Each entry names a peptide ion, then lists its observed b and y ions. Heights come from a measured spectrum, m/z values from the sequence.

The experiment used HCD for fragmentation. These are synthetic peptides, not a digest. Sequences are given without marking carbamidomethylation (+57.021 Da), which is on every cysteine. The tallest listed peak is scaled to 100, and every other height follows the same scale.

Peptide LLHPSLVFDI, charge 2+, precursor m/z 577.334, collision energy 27
132.102 39 y1
247.129 68 y2
364.234 33 b3
380.739 3 b7(2+)
394.197 15 y3
454.274 2 b8(2+)
511.787 7 b9(2+)
548.319 3 b5
661.403 33 b6
760.472 100 b7
790.435 2 y7
907.540 50 b8
1022.567 76 b9

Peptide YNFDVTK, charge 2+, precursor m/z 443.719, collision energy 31
147.113 36 y1
248.160 86 y2
278.114 40 b2
347.229 46 y3
462.256 41 y4
540.209 3 b4
609.324 98 y5
723.367 100 y6

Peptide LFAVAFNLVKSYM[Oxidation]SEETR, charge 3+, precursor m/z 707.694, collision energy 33
175.119 12 y1
261.160 100 b2
276.167 24 y2
332.197 62 b3
405.209 7 y3
431.265 4 b4
502.302 3 b5
534.252 3 y4
573.758 15 y9(2+)
621.284 13 y5
623.293 11 y10(2+)
679.835 8 y11(2+)
736.856 17 y12(2+)
763.414 1 b7
768.319 8 y6
810.390 25 y13(2+)
845.909 47 y14(2+)
895.443 20 y15(2+)
923.458 2 b16(2+)
930.962 44 y16(2+)
1004.496 11 y17(2+)
1018.415 39 y8
1146.510 33 y9
1245.578 16 y10
1358.662 4 y11
1472.705 4 y12

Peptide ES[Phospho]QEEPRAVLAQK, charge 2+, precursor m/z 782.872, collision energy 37
147.113 81 y1
275.171 40 y2
346.208 51 y3
441.780 20 y8(2+)
459.293 32 y4
506.301 6 y9(2+)
558.361 6 y5
570.822 4 y10(2+)
629.398 6 y6
634.852 6 y11(2+)
718.351 4 y12(2+)
882.552 100 y8
1011.595 21 y9
1140.637 26 y10

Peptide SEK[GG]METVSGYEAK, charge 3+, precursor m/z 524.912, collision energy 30
147.113 7 y1
217.082 10 b2
218.150 16 y2
327.658 7 y6(2+)
347.193 6 y3
377.193 3 y7(2+)
410.679 3 b6(2+)
459.220 8 b3
460.213 2 b7(2+)
510.256 9 y4
567.277 29 y5
590.260 5 b4
654.309 100 y6
678.827 4 y11(2+)
719.303 7 b5
753.378 16 y7
820.351 16 b6
854.425 10 y8
919.419 2 b7
983.468 2 y9

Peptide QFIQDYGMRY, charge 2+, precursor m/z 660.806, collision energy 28
182.081 5 y1
276.134 30 b2
338.182 10 y2
345.157 1 y5(2+)
389.218 18 b3
466.700 6 y7(2+)
469.223 7 y3
523.242 5 y8(2+)
526.244 44 y4
570.269 14 b9(2+)
596.776 1 y9(2+)
632.304 2 b5
689.308 62 y5
804.334 74 y6
932.393 100 y7
1045.477 77 y8
1192.546 8 y9

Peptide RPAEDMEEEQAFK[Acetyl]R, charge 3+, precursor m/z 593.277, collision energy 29
175.119 23 y1
246.650 4 y3(2+)
254.161 3 b2
282.169 3 y4(2+)
345.224 25 y2
415.179 13 b7(2+)
454.241 11 b4
479.700 22 b8(2+)
492.293 85 y3
544.222 15 b9(2+)
563.330 100 y4
569.268 59 b5
643.770 14 b11(2+)
691.389 62 y5
700.308 64 b6
820.431 34 y6
829.351 78 b7
949.474 23 y7
958.393 68 b8
1087.436 27 b9

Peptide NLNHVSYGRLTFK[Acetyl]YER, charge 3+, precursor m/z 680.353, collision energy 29
175.119 16 y1
228.134 28 b2
342.177 7 b3
467.225 1 y3
479.236 19 b4
521.265 2 b9(2+)
577.807 1 b10(2+)
578.305 13 b5
606.330 8 y9(2+)
628.331 3 b11(2+)
637.330 14 y4
665.337 1 b6
687.862 12 y10(2+)
731.378 100 y11(2+)
780.912 94 y12(2+)
784.399 5 y5
786.918 4 b13(2+)
849.442 67 y13(2+)
885.446 7 y6
906.463 90 y14(2+)
932.971 1 b15(2+)
963.005 1 y15(2+)
998.531 4 y7

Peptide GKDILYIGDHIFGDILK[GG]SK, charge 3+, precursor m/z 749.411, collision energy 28
147.113 4 y1
186.124 41 b2
234.145 14 y2
301.151 28 b3
414.235 29 b4
476.283 15 y3
527.319 20 b5
556.790 31 b10(2+)
589.367 11 y4
613.332 26 b11(2+)
636.359 12 y10(2+)
686.867 8 b12(2+)
690.382 14 b6
693.872 3 y11(2+)
702.451 11 y5
715.377 7 b13(2+)
722.383 36 y12(2+)
772.891 11 b14(2+)
778.925 39 y13(2+)
803.466 10 b7
817.478 7 y6
829.433 12 b15(2+)
860.457 100 y14(2+)
874.499 33 y7
885.975 4 b16(2+)
916.999 87 y15(2+)
973.541 36 y16(2+)
975.515 6 b9
1007.044 5 b17(2+)
1021.568 72 y8
1031.054 98 y17(2+)
1050.560 4 b18(2+)
1112.573 14 b10
1134.652 13 y9
1443.759 5 y12

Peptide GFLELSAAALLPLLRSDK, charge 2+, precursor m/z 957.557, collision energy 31
147.113 23 y1
205.097 27 b2
318.181 33 b3
447.224 27 b4
505.273 13 y4
560.308 8 b5
647.340 8 b6
731.441 9 y6
789.414 6 b8
828.494 100 y7
860.451 14 b9
884.504 7 b17(2+)
941.578 46 y8
1054.662 43 y9
1125.699 65 y10
1196.736 56 y11
1267.773 41 y12
1354.805 67 y13
1467.889 21 y14
1596.932 8 y15

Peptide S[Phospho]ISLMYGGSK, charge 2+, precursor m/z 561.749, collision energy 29
147.113 22 y1
234.145 7 y2
281.090 11 b2
291.166 6 y3
348.188 26 y4
368.122 7 b3
511.251 52 y5
642.292 100 y6
755.376 29 y7
842.408 79 y8

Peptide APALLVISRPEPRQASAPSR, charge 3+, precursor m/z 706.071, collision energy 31
169.097 7 b2
175.119 15 y1
240.134 6 b3
353.218 5 b4
466.302 3 b5
485.265 100 y9(2+)
549.786 2 y10(2+)
565.371 3 b6
588.310 2 y6
598.313 5 y11(2+)
676.363 2 y12(2+)
700.922 2 b13(2+)
716.369 4 y7
719.879 2 y13(2+)
776.421 5 y14(2+)
825.955 3 y15(2+)
879.505 2 b17(2+)
882.497 3 y16(2+)
971.547 6 b19(2+)
974.558 2 y18(2+)
1098.565 2 y10
1147.683 27 b11

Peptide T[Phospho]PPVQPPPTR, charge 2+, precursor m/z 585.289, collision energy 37
175.119 14 y1
373.219 7 y3
446.256 4 y8(2+)
470.272 12 y4
494.782 44 y9(2+)
567.325 100 y5
695.383 29 y6
794.452 57 y7
891.505 85 y8